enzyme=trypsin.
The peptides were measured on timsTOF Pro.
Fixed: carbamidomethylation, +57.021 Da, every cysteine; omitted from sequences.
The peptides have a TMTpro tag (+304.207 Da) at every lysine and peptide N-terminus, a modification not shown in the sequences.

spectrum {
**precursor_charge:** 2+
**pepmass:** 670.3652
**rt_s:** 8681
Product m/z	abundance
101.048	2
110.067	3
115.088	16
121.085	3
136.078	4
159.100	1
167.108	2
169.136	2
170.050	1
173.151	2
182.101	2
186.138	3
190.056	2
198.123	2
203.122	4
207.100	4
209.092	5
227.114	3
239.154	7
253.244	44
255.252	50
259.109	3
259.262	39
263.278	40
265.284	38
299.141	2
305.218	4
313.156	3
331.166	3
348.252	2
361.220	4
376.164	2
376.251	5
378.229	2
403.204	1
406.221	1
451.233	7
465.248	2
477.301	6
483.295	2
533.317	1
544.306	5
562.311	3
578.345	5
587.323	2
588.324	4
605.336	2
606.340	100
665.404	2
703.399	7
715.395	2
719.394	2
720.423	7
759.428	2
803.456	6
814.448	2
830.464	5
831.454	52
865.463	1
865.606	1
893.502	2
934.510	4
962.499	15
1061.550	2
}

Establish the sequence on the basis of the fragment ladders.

At charge 2+, a precursor m/z of 670.3652 gives a neutral mass of 1338.716 Da.

b ions, from the N-terminus, starting at a proton (1.007):
b1 376.251: +375.244 = A with the terminal +304.21
b2 477.301: +101.050 = T
b3 606.340: +129.039 = E
b4 703.399: +97.059 = P
b5 831.454: +128.055 = Q
b6 962.499: +131.045 = M
b7 1061.550: +99.051 = V
From the final b ion to the whole peptide (MH+ minus water): 260.16 = a gap that could be F + L/I

That gives ATEPQMV[260.16 Da]; these steps do not settle the rest.

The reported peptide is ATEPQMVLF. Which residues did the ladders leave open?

260.16: LF, 260.152 by calculation
Calculated mass 1338.718 Da; observed 1338.716 Da.

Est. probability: 95%
Marked peaks: b1 = 376.251, b2 = 477.301, b3 = 606.340, b4 = 703.399, b5 = 831.454, b6 = 962.499, b7 = 1061.550, b3-H2O = 588.324, a1 = 348.252, a3 = 578.345, a5 = 803.456